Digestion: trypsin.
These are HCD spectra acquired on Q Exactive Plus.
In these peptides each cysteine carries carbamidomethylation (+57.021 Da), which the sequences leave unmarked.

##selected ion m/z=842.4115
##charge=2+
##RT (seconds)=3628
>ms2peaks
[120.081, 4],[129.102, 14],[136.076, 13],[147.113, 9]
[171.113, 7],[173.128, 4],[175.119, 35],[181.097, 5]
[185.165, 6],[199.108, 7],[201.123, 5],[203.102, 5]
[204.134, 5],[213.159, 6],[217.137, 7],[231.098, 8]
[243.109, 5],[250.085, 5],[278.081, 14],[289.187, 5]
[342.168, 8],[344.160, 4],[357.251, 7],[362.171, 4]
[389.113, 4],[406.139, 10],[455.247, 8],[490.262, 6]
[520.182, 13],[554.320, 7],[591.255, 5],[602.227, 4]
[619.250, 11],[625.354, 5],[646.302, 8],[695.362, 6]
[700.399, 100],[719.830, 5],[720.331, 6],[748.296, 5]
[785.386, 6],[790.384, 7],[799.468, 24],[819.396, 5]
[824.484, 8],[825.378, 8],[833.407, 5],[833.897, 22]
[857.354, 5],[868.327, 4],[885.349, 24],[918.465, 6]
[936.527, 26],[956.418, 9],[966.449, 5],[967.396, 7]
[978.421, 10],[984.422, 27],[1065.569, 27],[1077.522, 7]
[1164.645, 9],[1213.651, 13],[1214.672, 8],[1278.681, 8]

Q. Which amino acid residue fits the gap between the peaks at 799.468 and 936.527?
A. With a residue mass of 137.059, histidine (H) matches the gap of 137.059.

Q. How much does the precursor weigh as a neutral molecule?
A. First m/z − 1.00728, then × 2: 1682.808 Da.

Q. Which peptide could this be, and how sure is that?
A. NM(diox)QNVEHVPLSLDR
Reliability: probable

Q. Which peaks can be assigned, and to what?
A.
  173.128 LS-CO internal
  175.119 y1
  201.123 LS internal
  243.109 QN internal
  250.085 a2
  278.081 b2
  389.113 b3-NH3
  406.139 b3
  490.262 y4
  520.182 b4
  591.255 a5
  602.227 b5-NH3
  619.250 b5
  695.362 y12-NH3++
  700.399 y6
  748.296 b6
  785.386 y13++
  799.468 y7
  833.407 prec-H2O++
  833.897 prec-NH3++
  857.354 a7
  868.327 b7-NH3
  885.349 b7
  936.527 y8
  967.396 b8-NH3
  984.422 b8
  1065.569 y9
  1164.645 y10
  1278.681 y11